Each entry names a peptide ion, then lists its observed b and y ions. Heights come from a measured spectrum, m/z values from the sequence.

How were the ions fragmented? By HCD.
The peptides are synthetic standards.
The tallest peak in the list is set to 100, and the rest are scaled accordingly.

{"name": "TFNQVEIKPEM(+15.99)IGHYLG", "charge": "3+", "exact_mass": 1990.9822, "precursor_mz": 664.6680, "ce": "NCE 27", "peak_list": [[189.123, 11, "y2"], [245.126, 11, "y4^2+"], [249.123, 52, "b2"], [352.187, 5, "y3"], [363.166, 14, "b3"], [489.246, 6, "y4"], [491.225, 16, "b4"], [516.745, 9, "y9^2+"], [546.267, 10, "y5"], [580.792, 24, "y10^2+"], [590.293, 11, "b5"], [637.334, 19, "y11^2+"], [701.855, 56, "y12^2+"], [751.390, 74, "y13^2+"], [752.379, 12, "b13^2+"], [806.387, 12, "y7"], [815.419, 19, "y14^2+"], [820.909, 15, "b14^2+"], [832.420, 7, "b7"], [872.440, 100, "y15^2+"], [945.975, 5, "y16^2+"], [1032.482, 43, "y9"], [1160.577, 9, "y10"]]}

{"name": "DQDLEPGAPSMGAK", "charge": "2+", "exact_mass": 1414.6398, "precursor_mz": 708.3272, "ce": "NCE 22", "peak_list": [[147.113, 5, "y1"], [244.093, 19, "b2"], [359.120, 31, "b3"], [472.204, 19, "b4"], [590.297, 11, "y6"], [601.246, 44, "b5"], [650.814, 2, "y13^2+"], [815.408, 100, "y9"], [826.358, 7, "b8"], [944.451, 22, "y10"], [1057.535, 10, "y11"]]}

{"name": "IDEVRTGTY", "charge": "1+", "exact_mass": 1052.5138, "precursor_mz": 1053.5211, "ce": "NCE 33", "peak_list": [[229.118, 8, "b2"], [358.161, 21, "b3"], [441.198, 3, "y4"], [457.229, 5, "b4"], [597.299, 6, "y5"], [613.330, 17, "b5"], [696.367, 68, "y6"], [714.378, 3, "b6"], [825.410, 100, "y7"], [872.447, 6, "b8"], [940.437, 2, "y8"]]}

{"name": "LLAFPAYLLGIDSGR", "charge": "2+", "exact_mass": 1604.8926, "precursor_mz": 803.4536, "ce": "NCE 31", "peak_list": [[227.175, 38, "b2"], [298.213, 41, "b3"], [319.172, 6, "y3"], [581.317, 25, "y11^2+"], [604.305, 19, "y6"], [654.851, 5, "y12^2+"], [717.389, 11, "y7"], [830.473, 10, "y8"], [993.536, 11, "y9"], [1064.573, 13, "y10"], [1161.626, 100, "y11"], [1308.695, 7, "y12"], [1379.732, 14, "y13"]]}

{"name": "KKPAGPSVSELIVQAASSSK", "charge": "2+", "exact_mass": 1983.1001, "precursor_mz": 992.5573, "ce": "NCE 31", "peak_list": [[147.113, 33, "y1"], [234.145, 62, "y2"], [257.197, 52, "b2"], [321.177, 45, "y3"], [408.209, 100, "y4"], [479.246, 50, "y5"], [491.272, 62, "b10^2+"], [550.283, 47, "y6"], [678.342, 63, "y7"], [765.462, 17, "b8"], [777.410, 81, "y8"], [864.462, 97, "y18^2+"], [890.494, 58, "y9"], [1003.578, 25, "y10"], [1219.653, 66, "y12"], [1502.806, 18, "y15"], [1559.828, 23, "y16"]]}

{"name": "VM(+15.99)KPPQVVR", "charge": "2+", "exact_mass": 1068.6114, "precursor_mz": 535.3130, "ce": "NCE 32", "peak_list": [[175.119, 46, "y1"], [247.111, 17, "b2"], [299.687, 5, "y5^2+"], [348.214, 15, "y6^2+"], [412.261, 12, "y7^2+"], [485.779, 7, "y8^2+"], [598.367, 13, "y5"], [695.420, 100, "y6"], [823.515, 26, "y7"]]}

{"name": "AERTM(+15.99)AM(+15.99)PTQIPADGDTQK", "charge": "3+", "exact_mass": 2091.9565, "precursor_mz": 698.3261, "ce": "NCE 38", "peak_list": [[147.113, 18, "y1"], [303.139, 7, "b5^2+"], [338.658, 20, "b6^2+"], [376.219, 21, "y3"], [412.175, 15, "b7^2+"], [416.196, 14, "y8^2+"], [548.267, 27, "y5"], [605.271, 10, "b5"], [663.294, 18, "y6"], [676.308, 39, "b6"], [734.332, 23, "y7"], [823.344, 52, "b7"], [831.384, 100, "y8"], [944.468, 12, "y9"]]}

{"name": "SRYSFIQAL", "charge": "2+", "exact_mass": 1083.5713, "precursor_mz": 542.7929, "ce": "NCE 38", "peak_list": [[132.102, 42, "y1"], [203.139, 25, "y2"], [244.140, 6, "b2"], [321.156, 1, "b5^2+"], [331.198, 1, "y3"], [377.698, 1, "b6^2+"], [407.204, 2, "b3"], [494.236, 12, "b4"], [641.304, 100, "b5"], [754.388, 51, "b6"], [882.447, 32, "b7"], [953.484, 4, "b8"]]}